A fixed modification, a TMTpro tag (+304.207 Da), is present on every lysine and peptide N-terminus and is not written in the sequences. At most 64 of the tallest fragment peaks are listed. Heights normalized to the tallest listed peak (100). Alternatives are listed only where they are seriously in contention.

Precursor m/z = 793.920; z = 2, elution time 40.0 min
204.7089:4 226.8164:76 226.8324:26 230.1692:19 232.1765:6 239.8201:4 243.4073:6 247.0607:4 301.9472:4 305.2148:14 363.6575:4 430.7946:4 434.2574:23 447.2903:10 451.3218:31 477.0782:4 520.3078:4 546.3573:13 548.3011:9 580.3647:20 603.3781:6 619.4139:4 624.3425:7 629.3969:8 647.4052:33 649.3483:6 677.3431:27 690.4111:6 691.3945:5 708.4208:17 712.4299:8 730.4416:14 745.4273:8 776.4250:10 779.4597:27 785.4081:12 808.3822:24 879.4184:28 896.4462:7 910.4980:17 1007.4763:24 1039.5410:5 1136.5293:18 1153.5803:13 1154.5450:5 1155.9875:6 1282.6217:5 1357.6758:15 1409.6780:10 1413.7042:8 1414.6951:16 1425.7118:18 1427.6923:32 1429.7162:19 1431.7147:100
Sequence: ENEMAQEK
Reliability: 0.99
Other candidates: n/a
Monoisotopic mass: 1585.8267 Da
Intensity explained: 39%
Bonds covered: 7 of 7
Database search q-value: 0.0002
Observed mass: 1585.825 Da
Residues the ladder does not order: none
Annotation: 305.2148 whole tag, 434.2574 b(1), 451.3218 y(1), 520.3078 a(2), 548.3011 b(2), 580.3647 y(2), 649.3483 a(3), 677.3431 b(3), 690.4111 y(3)-H2O, 691.3945 y(3)-NH3, 708.4208 y(3), 779.4597 y(4), 785.4081 parent-NH3^2, 808.3822 b(4), 879.4184 b(5), 910.4980 y(5), 1007.4763 b(6), 1039.5410 y(6), 1136.5293 b(7), 1153.5803 y(7)

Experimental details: The protease here was trypsin. These spectra were measured on Orbitrap Fusion Lumos.